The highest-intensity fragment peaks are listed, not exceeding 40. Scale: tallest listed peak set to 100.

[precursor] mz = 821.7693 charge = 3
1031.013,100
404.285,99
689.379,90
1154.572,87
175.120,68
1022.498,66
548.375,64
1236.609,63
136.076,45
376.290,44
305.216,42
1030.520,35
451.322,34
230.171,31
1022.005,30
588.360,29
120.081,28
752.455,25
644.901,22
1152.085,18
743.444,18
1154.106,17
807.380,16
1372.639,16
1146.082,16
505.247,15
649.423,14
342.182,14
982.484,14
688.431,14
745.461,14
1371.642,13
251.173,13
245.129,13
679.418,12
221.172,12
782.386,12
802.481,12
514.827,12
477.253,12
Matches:
1) [+304.2071]-VPPFYYRPTFSDC[+57.0215]QLLR [very likely, 90%]
Monoisotopic mass: 2462.2741 Da; Cleavages seen: 5 of 16; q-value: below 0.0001; From protein: ArfGAP with dual PH domains 1 (Adap1, E9PY16); Taxon: Mus musculus; Order not fixed by the main ion series: P2-F4, Y5-R7, P8-D12, C13-L16
Assigned peaks: 175.120: y1, 689.379: y5, 1236.609: y10, 1030.520: y16(2+), 404.285: b1, 745.461: b4, 1022.005: y16-17(2+), 376.290: a1, 342.182: internal PPF, 505.247: internal PPFY, 120.081: F immonium, 136.076: Y immonium, 305.216: whole tag, 1022.498: y16-17(2+) 13C

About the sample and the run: The origin of the sample is Mus musculus. Sample conditions: material: medial prefrontal cortex. The digesting enzyme was trypsin. Instrument | Orbitrap Fusion Lumos.